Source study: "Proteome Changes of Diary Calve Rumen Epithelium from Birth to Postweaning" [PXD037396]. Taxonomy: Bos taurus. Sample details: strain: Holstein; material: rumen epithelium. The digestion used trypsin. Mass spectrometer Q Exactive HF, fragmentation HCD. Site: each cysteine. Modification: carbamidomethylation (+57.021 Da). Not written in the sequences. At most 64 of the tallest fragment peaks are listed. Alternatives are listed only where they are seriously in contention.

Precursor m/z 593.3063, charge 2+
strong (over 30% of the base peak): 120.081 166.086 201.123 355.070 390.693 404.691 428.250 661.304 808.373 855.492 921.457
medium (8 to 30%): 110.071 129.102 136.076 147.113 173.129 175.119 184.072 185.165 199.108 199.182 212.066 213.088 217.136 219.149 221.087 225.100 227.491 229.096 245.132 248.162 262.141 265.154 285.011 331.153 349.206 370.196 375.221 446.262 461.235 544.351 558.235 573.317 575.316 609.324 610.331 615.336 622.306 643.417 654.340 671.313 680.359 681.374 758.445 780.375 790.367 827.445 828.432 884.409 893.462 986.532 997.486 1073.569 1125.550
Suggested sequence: HLHSEGFLVF (0.55) / something else (0.45)
Observed mass: 1184.598 Da
Assignments: 166.086 is y1 | 265.154 is y2 | 661.304 is b6 | 331.153 is b6^2 | 808.373 is b7 | 404.691 is b7^2 | 921.457 is b8 | 461.235 is b8^2 | 370.196 is b3-H2O | 790.367 is b7-H2O | 780.375 is a7 | 893.462 is a8 | 110.071 is imm H | 120.081 is imm F